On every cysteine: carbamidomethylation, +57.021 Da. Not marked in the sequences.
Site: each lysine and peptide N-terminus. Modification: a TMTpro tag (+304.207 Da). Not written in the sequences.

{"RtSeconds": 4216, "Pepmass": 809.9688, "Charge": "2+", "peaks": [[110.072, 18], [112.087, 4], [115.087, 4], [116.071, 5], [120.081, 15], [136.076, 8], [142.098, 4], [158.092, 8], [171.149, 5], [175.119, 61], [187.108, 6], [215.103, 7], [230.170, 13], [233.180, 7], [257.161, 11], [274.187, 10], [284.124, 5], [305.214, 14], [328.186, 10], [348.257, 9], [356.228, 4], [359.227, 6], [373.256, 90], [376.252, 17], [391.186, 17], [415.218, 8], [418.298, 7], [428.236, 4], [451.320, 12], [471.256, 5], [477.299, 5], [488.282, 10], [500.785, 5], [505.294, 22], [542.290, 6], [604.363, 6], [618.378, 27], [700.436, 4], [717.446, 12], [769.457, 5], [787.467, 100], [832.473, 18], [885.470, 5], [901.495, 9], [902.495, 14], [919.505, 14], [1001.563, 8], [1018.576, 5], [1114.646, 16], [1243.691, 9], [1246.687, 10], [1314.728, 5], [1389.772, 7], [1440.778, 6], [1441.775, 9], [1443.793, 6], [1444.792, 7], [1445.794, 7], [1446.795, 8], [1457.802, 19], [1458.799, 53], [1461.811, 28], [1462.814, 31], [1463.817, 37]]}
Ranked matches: {"AELVDSVLDVVR": "99%"}
Share of listed intensity explained: 60%
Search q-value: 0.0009
Peptide ends: one end was not made by the enzyme
Labelled peaks: [(112.09, "imm. R-NH3"), (158.09, "y1-NH3"), (175.12, "y1"), (187.11, "internal SV"), (215.10, "internal VD"), (257.16, "y2-NH3"), (274.19, "y2"), (305.21, "intact tag"), (328.19, "internal LVD"), (348.26, "a1"), (356.23, "y3-NH3"), (373.26, "y3"), (376.25, "b1"), (415.22, "internal LVDS"), (471.26, "y4-NH3"), (477.30, "a2"), (488.28, "y4"), (505.29, "b2"), (618.38, "b3"), (700.44, "y6"), (717.45, "b4"), (769.46, "y7-H2O"), (787.47, "y7"), (832.47, "b5"), (885.47, "y8-NH3"), (901.50, "b6-H2O"), (902.50, "y8"), (919.51, "b6"), (1001.56, "y9"), (1018.58, "b7"), (1114.65, "y10"), (1243.69, "y11"), (1246.69, "b9")]

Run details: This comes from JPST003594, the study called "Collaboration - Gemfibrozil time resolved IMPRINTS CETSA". The biological source of the sample is Homo sapiens. Recorded for this sample: strain: PC3; fraction: 12. The proteins underwent trypsin digestion. Acquisition: HCD on Q Exactive.